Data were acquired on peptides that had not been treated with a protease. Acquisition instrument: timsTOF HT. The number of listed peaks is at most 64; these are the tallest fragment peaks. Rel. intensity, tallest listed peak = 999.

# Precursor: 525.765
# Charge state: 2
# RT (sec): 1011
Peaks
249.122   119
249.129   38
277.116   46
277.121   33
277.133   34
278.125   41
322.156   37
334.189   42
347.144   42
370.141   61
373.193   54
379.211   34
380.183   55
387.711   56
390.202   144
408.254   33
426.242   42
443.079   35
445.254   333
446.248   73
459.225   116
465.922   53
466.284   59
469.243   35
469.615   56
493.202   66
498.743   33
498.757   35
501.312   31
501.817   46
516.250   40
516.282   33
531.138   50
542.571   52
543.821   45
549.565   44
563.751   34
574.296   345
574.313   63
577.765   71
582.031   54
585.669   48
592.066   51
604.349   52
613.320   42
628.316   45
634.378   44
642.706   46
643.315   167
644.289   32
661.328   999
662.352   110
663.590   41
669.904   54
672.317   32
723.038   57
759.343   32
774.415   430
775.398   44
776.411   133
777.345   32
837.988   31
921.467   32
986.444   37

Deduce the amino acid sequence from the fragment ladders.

The precursor appears at m/z 525.765 with charge 2+; its neutral mass is 1049.515 Da.

The y ions, taken from the C-terminus, build up from water plus a proton (19.018):
y ion 445.254: +426.236 = an unresolved gap
y ion 574.296: +129.042 = E
y ion 661.328: +87.032 = S
y ion 774.415: +113.087 = L/I
y ion 921.467: +147.052 = F
Step from the last y ion to MH+: 129.06 = E

Beginning at a proton (1.007), read the b ions from the N-terminus:
b2 277.116: +276.109 = a gap consistent with E + F
b3 390.202: +113.086 = L/I
b ion 777.345: +387.143 = an unresolved gap
Last b ion to whole peptide (MH+, less water): 255.17 = a gap consistent with R + V

Joining the ladders at b 777.345 and y 445.254: 171.07 = a gap consistent with G + N

That gives EFLSE<gap 171.07><gap 255.17>; these steps do not settle the rest. I and L are not distinguished.

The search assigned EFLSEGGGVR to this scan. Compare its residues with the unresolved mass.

171.07 Da is GGG, whose residues add up to 171.064.
255.17 Da is VR, whose residues add up to 255.170.
Total: 1049.514 Da calculated, 1049.515 Da from the precursor.

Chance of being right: 0.99
Fragment matches: 249.122 -> a2, 277.116 -> b2, 387.711 -> y8^2+, 390.202 -> b3, 445.254 -> y5, 459.225 -> b4-H2O, 574.296 -> y6, 643.315 -> y7-H2O, 661.328 -> y7, 759.343 -> b8-H2O, 774.415 -> y8, 777.345 -> b8, 921.467 -> y9